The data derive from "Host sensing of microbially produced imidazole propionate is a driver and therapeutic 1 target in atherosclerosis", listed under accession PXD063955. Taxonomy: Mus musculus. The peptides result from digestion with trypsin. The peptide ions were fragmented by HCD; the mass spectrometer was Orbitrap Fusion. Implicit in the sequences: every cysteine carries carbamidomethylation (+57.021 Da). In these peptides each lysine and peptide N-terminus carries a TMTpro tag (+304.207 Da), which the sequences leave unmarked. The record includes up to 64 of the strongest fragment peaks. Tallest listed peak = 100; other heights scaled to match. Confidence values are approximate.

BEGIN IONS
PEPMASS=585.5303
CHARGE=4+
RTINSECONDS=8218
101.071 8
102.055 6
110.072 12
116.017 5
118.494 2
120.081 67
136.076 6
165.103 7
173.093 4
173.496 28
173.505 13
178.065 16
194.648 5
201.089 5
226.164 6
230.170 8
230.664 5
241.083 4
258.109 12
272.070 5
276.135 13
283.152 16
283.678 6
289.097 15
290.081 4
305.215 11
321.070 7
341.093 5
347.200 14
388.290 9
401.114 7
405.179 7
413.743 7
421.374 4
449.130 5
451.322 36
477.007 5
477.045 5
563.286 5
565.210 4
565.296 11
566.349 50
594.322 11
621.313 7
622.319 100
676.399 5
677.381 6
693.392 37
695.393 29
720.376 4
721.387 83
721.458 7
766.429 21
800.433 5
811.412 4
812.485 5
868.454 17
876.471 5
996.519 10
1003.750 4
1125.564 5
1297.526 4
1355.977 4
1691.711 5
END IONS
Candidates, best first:
1. YN[Ammonia-loss]GVFQECCQAEDK: 75%
2. something unlisted: 25%
Precursor neutral mass: 2338.092 Da
Explained peaks: 101.071: immonium Q | 102.055: immonium E | 120.081: immonium F | 136.076: immonium Y | 173.093: internal AE-CO | 201.089: internal AE | 226.164: y1^2 | 258.109: internal QE | 272.070: internal EC-H2O | 276.135: internal FQ | 283.678: y2^2 | 289.097: internal CQ | 290.081: internal EC | 305.215: whole tag | 321.070: internal CC | 405.179: internal FQE | 449.130: internal CCQ | 451.322: y1 | 565.210: internal FQEC | 565.296: b2 | 566.349: y2 | 594.322: a3 | 622.319: b3 | 677.381: y3-H2O | 693.392: a4 | 695.393: y3 | 721.387: b4 | 766.429: y4 | 868.454: b5 | 876.471: y5-H2O | 996.519: b6 | 1125.564: b7